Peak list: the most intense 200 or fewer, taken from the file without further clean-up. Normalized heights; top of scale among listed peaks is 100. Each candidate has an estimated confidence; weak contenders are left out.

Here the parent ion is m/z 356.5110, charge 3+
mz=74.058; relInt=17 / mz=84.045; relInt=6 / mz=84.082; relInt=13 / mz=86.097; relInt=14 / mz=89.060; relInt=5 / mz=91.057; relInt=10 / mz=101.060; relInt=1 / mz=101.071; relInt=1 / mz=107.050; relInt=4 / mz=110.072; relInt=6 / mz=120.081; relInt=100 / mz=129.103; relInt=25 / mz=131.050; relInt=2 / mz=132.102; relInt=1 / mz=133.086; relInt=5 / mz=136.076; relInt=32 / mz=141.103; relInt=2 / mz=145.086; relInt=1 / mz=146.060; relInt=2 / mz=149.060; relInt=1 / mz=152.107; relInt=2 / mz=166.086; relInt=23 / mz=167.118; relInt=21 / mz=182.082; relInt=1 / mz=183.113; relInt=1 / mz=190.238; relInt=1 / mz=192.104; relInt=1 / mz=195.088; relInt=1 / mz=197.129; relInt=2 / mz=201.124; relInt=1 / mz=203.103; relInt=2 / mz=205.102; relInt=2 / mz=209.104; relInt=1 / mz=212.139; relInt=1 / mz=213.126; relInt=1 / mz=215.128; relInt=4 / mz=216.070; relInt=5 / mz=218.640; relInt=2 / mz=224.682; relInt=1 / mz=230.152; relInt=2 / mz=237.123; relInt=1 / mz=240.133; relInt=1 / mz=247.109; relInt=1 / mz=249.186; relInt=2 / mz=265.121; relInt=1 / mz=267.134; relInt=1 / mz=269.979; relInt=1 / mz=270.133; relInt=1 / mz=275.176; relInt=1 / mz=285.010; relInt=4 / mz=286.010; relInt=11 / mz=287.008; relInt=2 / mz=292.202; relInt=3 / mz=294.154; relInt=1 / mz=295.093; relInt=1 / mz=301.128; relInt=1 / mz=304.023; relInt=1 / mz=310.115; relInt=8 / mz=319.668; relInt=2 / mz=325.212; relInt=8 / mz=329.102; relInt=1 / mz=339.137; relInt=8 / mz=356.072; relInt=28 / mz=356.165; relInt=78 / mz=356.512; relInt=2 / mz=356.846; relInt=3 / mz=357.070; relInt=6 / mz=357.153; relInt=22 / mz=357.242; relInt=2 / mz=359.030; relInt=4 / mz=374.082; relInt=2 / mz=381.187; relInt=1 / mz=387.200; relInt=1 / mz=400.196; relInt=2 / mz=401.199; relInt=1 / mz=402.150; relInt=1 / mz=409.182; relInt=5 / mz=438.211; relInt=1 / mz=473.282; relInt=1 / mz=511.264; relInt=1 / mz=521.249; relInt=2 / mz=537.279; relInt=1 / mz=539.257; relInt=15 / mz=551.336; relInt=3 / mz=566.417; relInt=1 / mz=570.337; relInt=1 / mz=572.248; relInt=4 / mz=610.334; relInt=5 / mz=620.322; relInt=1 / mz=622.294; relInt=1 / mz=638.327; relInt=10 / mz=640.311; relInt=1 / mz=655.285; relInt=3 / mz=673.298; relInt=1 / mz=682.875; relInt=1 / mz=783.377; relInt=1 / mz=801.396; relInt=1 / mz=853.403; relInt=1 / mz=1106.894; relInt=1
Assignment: TKDGHVYTF
Assignment confidence: 0.95
Monoisotopic mass: 1066.5084 Da
Intensity explained: 40%
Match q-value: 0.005
Protein: Probable E3 ubiquitin-protein ligase HERC1 (HERC1, Q15751)
Residues: 4255-4263
Taxon: Homo sapiens
Neutral mass: 1066.511 Da
Order not shown by the fragments: T1-K2, D3-H5
Fragment annotation: 120.081 (F immonium); 136.076 (Y immonium); 166.086 (y1); 539.257 (b5); 84.082 (K-NH3 immonium); 638.327 (b6); 310.115 (internal DGH); 110.072 (H immonium); 409.182 (internal DGHV); 610.334 (a6); 230.152 (b2); 319.668 (b6^2); 400.196 (internal HVY); 356.512 (precursor^3); 521.249 (b5-H2O); 783.377 (b7-H2O); 438.211 (internal KDGH); 511.264 (a5); 195.088 (internal GH); 801.396 (b7); 212.139 (b2-H2O); 237.123 (internal YT-CO); 213.126 (b2-NH3); 270.133 (b5^2); 620.322 (b6-H2O); 265.121 (internal YT); 247.109 (internal YT-H2O); 267.134 (y2)

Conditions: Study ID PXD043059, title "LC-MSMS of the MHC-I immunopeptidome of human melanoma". Sample from Homo sapiens. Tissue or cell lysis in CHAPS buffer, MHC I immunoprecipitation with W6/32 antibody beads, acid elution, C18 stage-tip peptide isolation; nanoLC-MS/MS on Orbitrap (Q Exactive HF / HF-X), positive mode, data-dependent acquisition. Experimental condition: extract: MHC class I immunoprecipitated peptides. Undigested sample; no protease applied.